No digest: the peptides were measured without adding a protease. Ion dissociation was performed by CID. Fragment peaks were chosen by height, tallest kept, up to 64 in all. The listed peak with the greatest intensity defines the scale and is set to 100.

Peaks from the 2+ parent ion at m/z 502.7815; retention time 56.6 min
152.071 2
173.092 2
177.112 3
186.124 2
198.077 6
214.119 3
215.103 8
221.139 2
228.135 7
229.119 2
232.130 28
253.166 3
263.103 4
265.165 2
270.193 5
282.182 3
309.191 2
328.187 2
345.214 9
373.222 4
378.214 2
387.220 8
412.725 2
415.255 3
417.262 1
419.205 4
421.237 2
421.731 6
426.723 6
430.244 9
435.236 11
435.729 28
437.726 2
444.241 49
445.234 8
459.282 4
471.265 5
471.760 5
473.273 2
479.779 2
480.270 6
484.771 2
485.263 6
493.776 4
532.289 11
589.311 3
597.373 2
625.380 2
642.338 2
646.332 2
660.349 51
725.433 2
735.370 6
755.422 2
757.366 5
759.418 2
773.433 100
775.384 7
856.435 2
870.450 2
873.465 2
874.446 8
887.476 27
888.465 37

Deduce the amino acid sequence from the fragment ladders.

For precursor m/z 502.7815 and charge 2+: neutral mass 1003.548 Da.

Take water plus a proton (19.018) as the start and read the y series from the C-terminus:
y2 232.130: +213.112 = a gap that could be G + R, or N + V
y3 345.214: +113.084 = L/I
y 473.273: +128.059 = a gap that could be Q, or A + G
y 735.370: +262.097 = a gap that could be D + F, or M + M
Last y ion to MH+: 269.19 = a gap that could be L/I + R

b ladder, read from the N-terminal end, beginning with a proton (1.007):
b2 270.193: +269.186 = a gap that could be L/I + R
b3 417.262: +147.069 = F
b4 532.289: +115.027 = D
b5 589.311: +57.022 = G
b6 660.349: +71.038 = A
b7 773.433: +113.084 = L/I
b8 887.476: +114.043 = N
Last b -> MH+ - H2O (whole peptide): 99.07 = V

That gives [269.186]FDGALNV; these steps do not settle the rest. Mass does not tell L from I, so L stands for either.

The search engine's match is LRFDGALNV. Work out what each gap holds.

The gap of 269.186 is LR, calculated 269.185.
Its calculated mass is 1003.545 Da, and the precursor gives 1003.548.

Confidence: confident
Marked peaks:
214.12 → y2-H2O
215.10 → y2-NH3
228.14 → internal LN
232.13 → y2
253.17 → b2-NH3
263.10 → internal FD
270.19 → b2
328.19 → y3-NH3
345.21 → y3
378.21 → b7-H2O++
387.22 → b7++
417.26 → b3
419.21 → internal RFD
435.24 → b8-H2O++
435.73 → b8-NH3++
437.73 → y8-NH3++
444.24 → b8++
473.27 → y5
493.78 → p-H2O++
532.29 → b4
589.31 → b5
642.34 → b6-H2O
660.35 → b6
735.37 → y7
755.42 → b7-H2O
773.43 → b7
870.45 → b8-NH3
873.47 → y8-H2O
874.45 → y8-NH3
887.48 → b8